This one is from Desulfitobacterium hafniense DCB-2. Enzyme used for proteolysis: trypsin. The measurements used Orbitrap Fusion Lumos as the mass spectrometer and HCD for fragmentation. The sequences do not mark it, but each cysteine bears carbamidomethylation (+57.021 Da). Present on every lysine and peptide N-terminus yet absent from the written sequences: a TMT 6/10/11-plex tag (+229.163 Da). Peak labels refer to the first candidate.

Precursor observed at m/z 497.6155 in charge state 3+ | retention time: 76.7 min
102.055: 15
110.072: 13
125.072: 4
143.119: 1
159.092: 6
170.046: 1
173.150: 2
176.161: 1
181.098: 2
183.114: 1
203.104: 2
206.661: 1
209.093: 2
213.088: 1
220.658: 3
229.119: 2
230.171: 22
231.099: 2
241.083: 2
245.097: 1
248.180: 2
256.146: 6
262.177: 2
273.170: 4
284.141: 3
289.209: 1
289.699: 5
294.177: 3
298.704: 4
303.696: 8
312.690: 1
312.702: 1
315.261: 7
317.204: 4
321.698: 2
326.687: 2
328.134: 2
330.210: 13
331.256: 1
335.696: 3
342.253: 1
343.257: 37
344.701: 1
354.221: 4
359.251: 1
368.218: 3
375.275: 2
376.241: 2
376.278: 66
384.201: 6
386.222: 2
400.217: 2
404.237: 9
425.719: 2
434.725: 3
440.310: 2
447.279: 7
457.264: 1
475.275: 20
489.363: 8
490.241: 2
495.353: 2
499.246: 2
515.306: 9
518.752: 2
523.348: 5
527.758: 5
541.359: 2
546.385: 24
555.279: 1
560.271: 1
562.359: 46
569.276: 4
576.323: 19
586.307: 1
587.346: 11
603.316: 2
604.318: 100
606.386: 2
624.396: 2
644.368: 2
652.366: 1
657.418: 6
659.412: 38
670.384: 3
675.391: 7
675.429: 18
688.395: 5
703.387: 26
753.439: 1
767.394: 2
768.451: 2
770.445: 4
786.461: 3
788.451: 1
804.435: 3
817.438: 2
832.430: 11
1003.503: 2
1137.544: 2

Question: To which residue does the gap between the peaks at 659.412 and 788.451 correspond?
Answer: The match is glutamate (E): gap 129.039, residue mass 129.043.

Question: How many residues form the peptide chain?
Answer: 9 residues.

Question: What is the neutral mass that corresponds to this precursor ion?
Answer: It comes to 1489.825 Da, via (m/z − 1.00728) × 3.

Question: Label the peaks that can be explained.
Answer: y1 at 376.278 | y2 at 562.359 | y3 at 659.412 | y3^2+ at 330.210 | y4 at 788.451 | b1 at 317.204 | b2 at 404.237 | b3 at 475.275 | b4 at 604.318 | b5 at 703.387 | b6 at 832.430 | y1-NH3 at 359.251 | y2-NH3^2+ at 273.170 | y3-NH3^2+ at 321.698 | y4-H2O at 770.445 | b2-H2O at 386.222 | b3-H2O at 457.264 | b4-H2O at 586.307 | a1 at 289.209 | a2 at 376.241 | a3 at 447.279 | a4 at 576.323 | a5 at 675.391 | a6 at 804.435 | EV internal at 229.119 | PW-CO internal at 256.146 | PW internal at 284.141 | imm E at 102.055 | imm W at 159.092 | intact tag at 230.171

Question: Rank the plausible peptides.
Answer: SSAEVEPWK
Match confidence: secure, 99%

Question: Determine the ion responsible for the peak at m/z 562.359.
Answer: The m/z 562.359 peak is y2, meaning the last 2 residues (WK), charge 1+.

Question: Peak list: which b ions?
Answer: b1, b2, b3, b4, b5 and b6.

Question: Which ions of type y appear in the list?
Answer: y1, y2, y3 and y4.

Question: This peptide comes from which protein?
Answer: Glucose-1-phosphate cytidylyltransferase (Dhaf_4187, B8FTV2), residues 87 to 95.